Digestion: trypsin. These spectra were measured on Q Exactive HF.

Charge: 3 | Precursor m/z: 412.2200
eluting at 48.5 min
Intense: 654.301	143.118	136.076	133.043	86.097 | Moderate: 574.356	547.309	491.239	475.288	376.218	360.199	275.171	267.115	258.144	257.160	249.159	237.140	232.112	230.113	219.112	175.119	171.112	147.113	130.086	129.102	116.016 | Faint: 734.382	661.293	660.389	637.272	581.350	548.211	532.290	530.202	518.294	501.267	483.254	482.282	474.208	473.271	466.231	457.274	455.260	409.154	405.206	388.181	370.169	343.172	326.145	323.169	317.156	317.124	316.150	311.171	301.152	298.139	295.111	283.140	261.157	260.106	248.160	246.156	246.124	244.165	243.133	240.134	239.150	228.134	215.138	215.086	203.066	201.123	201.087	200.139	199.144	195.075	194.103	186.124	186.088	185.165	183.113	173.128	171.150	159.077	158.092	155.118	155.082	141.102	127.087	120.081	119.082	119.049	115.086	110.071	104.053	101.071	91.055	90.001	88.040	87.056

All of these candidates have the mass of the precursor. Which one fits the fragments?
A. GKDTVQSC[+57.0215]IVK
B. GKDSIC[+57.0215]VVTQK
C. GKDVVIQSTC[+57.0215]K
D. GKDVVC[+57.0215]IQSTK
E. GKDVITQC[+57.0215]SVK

It's B: GKDSIC[+57.0215]VVTQK.

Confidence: 99%
Fragment annotation: 147.113 = y1+; 275.171 = y2+; 376.218 = y3+; 475.288 = y4+; 574.356 = y5+; 734.382 = y6+; 186.124 = b2+; 301.152 = b3+; 388.181 = b4+; 501.267 = b5+; 661.293 = b6+; 129.102 = y1-H2O+; 130.086 = y1-NH3+; 257.160 = y2-H2O+; 258.144 = y2-NH3+; 457.274 = y4-H2O+; 283.140 = b3-H2O+; 370.169 = b4-H2O+; 483.254 = b5-H2O+; 473.271 = a5+; 298.139 = internal DSI-H2O; 316.150 = internal DSI; 86.097 = imm L/I; 88.040 = imm D; 101.071 = imm Q; 133.043 = imm C(cam)